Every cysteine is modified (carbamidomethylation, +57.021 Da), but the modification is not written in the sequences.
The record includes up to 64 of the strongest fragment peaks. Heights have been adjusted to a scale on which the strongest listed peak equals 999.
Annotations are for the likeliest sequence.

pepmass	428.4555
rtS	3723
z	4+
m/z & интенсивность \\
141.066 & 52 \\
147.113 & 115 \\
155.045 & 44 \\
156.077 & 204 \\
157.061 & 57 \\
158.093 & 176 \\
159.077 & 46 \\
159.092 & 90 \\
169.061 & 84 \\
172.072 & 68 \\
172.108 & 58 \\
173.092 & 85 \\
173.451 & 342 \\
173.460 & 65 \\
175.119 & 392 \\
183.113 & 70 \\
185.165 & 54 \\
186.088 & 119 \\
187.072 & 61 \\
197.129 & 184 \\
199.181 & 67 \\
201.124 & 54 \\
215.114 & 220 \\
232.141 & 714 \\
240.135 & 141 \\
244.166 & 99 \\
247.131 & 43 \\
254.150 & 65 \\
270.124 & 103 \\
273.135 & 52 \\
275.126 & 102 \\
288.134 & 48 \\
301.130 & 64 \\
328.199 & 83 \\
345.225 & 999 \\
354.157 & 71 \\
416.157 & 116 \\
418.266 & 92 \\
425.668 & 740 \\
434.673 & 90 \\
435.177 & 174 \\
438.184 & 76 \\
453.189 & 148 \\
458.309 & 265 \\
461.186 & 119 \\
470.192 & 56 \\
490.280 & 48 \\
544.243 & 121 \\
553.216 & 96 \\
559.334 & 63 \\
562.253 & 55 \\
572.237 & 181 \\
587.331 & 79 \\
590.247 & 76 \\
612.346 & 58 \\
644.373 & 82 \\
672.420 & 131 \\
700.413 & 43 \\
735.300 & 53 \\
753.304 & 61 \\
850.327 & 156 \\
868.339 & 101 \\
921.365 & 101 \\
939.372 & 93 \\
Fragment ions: 175.119 -> y1, 232.141 -> y2, 345.225 -> y3, 458.309 -> y4, 453.189 -> b3, 590.247 -> b4, 868.339 -> b6, 434.673 -> b6 2+, 939.372 -> b7, 470.192 -> b7 2+, 158.093 -> y1-NH3, 215.114 -> y2-NH3, 328.199 -> y3-NH3, 435.177 -> b3-H2O, 572.237 -> b4-H2O, 735.300 -> b5-H2O, 850.327 -> b6-H2O, 425.668 -> b6-H2O 2+, 921.365 -> b7-H2O, 461.186 -> b7-H2O 2+, 288.134 -> a2, 562.253 -> a4, 159.077 -> internal-DA-CO, 186.088 -> internal-GQ, 187.072 -> internal-DA, 247.131 -> internal-HH-CO, 273.135 -> internal-HY-CO, 275.126 -> internal-HH, 301.130 -> internal-HY, 416.157 -> internal-HYD, 553.216 -> internal-HHYD, 159.092 -> imm W
Hits:
- EWHHYDAEGQILGR, probability 99%
PTMs: none; Theoretical neutral mass: 1709.7910 Da; Precursor mass error: +1.1 ppm; Intensity explained: 67%; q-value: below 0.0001; Source protein: Large ribosomal subunit protein uL13 (rplM, D5R9X0); Location: 16-29; Species: Fusobacterium nucleatum; Precursor neutral mass: 1709.793 Da

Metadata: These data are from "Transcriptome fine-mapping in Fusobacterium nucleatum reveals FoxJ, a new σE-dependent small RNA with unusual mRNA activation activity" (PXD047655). organism=Fusobacterium nucleatum subsp. nucleatum ATCC 23726. Proteolysis was carried out with trypsin. Fragmentation was carried out by HCD, with Orbitrap Fusion as the instrument.